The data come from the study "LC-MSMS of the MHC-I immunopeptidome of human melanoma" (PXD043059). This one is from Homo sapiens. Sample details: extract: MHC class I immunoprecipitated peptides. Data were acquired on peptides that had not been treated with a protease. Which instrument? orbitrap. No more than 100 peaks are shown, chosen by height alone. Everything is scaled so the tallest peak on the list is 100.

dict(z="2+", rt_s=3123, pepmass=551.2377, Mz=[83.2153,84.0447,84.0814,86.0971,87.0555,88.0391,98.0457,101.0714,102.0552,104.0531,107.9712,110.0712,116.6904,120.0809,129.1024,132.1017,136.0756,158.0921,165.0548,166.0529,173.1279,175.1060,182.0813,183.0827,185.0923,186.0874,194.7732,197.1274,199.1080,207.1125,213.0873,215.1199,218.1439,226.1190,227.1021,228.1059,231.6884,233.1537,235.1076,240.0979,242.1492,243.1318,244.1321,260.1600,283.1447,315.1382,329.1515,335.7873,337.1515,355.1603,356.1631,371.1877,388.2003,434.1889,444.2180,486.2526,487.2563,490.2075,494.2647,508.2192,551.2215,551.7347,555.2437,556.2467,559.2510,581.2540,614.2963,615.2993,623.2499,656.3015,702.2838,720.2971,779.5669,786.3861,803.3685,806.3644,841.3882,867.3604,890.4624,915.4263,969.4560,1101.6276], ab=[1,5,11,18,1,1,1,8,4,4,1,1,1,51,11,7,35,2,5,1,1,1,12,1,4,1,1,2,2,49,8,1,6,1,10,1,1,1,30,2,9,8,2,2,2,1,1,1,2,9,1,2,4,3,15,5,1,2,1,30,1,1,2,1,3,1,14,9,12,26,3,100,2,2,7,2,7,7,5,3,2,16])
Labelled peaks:
88.04 D immonium
102.06 y1-CH4SO
104.05 M immonium
120.08 F immonium
136.08 Y immonium
166.05 y1
185.09 int PD-CO
207.11 a2
213.09 int PD
235.11 b2
434.19 y7^2
444.22 y4-CH4SO
490.21 y4-H2O
508.22 y4
559.25 y5-CH4SO
623.25 y5
656.30 y6-CH4SO
702.28 y6-H2O
720.30 y6
803.37 y7-CH4SO
867.36 y7
Putative IDs:
* AYFPDARDM(ox)	high
Precursor error: +1.0 ppm
Share of listed intensity explained: 62%
Bonds covered: 5 of 8
Protein: FAD-dependent oxidoreductase domain-containing protein 2 (FOXRED2, Q8IWF2)
Location: 117-125
Organism: Homo sapiens
Neutral mass: 1100.461 Da